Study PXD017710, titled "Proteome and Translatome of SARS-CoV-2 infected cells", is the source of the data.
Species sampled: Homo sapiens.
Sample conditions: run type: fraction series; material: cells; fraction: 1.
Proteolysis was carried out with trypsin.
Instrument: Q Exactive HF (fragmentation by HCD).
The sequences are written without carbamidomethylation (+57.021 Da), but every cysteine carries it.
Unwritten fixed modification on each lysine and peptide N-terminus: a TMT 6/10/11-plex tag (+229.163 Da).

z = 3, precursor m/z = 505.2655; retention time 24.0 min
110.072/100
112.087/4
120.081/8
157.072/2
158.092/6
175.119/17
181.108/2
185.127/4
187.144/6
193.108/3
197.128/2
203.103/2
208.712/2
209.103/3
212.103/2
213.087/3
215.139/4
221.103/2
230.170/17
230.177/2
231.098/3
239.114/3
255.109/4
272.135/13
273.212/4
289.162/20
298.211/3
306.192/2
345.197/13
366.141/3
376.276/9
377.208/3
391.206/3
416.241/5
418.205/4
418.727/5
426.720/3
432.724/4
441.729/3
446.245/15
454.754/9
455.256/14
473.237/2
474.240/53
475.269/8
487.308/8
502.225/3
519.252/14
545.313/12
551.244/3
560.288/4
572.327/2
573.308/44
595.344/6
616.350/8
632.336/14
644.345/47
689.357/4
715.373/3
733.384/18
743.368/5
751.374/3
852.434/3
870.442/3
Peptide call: DEVAHTLTENR (secure, 99%)
Modifications: only the fixed ones
Calculated mass: 1512.7735 Da
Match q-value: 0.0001
Source protein: RAC-alpha serine/threonine-protein kinase (AKT1, P31749)
Residues the ladder does not order: none
Annotated peaks:
immonium H	110.072
b2	474.240
b4	644.345
b3	573.308
y2	289.162
y6	733.384
y1	175.119
cleaved tag	230.170
a2	446.245
y5	632.336
y4	519.252
b1	345.197
y2-NH3	272.135
a3	545.313
a4	616.350
TL-CO internal	187.144
y1-NH3	158.092
immonium R-NH3	112.087
y3	418.205
b6-H2O²⁺	432.724
TL internal	215.139
AH internal	209.103
b6²⁺	441.729
TE internal	231.098
y4-NH3	502.225
y7-H2O	852.434
b5²⁺	391.206
y7-H2O²⁺	426.720
y7	870.442
TE-H2O internal	213.087
HT internal	239.114
y6-H2O	715.373
TL-H2O internal	197.128
HT-H2O internal	221.103
TE-CO internal	203.103
AH-CO internal	181.108